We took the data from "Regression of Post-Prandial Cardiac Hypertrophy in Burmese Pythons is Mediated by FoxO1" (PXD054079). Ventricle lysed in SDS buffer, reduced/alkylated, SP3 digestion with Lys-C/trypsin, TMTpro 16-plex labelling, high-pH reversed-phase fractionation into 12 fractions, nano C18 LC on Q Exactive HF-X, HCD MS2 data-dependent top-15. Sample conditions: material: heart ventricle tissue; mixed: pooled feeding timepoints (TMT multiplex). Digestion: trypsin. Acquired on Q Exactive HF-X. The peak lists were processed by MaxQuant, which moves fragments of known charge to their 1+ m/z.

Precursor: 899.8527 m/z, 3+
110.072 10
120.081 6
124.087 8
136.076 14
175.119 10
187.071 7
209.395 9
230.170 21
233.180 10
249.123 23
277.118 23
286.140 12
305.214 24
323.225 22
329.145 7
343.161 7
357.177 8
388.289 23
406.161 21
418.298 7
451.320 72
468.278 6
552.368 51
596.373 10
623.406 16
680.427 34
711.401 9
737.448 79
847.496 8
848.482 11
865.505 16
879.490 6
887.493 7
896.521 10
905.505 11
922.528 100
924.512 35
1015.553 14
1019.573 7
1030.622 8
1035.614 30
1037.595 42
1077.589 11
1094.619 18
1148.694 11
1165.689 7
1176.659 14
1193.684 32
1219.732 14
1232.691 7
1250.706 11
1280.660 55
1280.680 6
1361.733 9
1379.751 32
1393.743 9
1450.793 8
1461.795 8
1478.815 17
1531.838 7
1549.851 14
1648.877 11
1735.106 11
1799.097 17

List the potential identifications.
1. YK[+304.2071]DNVLGVGEVALLGQGGATK[+304.2071] [0.99]

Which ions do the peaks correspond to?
[(136.076, "imm. Y"), (187.071, "int(GE)"), (286.140, "int(VGE)"), (305.214, "cleaved tag"), (329.145, "int(DNV)"), (343.161, "int(GVGE)"), (357.177, "int(GEVA)"), (451.320, "y1"), (552.368, "y2"), (596.373, "b2"), (623.406, "y3"), (680.427, "y4"), (711.401, "b3"), (737.448, "y5"), (847.496, "y6-H2O"), (848.482, "y6-NH3"), (865.505, "y6"), (896.521, "a5"), (905.505, "y7-NH3"), (922.528, "y7"), (924.512, "b5"), (1035.614, "y8"), (1037.595, "b6"), (1077.589, "b7-NH3"), (1094.619, "b7"), (1148.694, "y9"), (1165.689, "a8"), (1176.659, "b8-NH3"), (1193.684, "b8"), (1219.732, "y10"), (1232.691, "b9-H2O"), (1250.706, "b9"), (1361.733, "b10-H2O"), (1379.751, "b10"), (1461.795, "b11-NH3"), (1478.815, "b11"), (1531.838, "b12-H2O"), (1549.851, "b12")]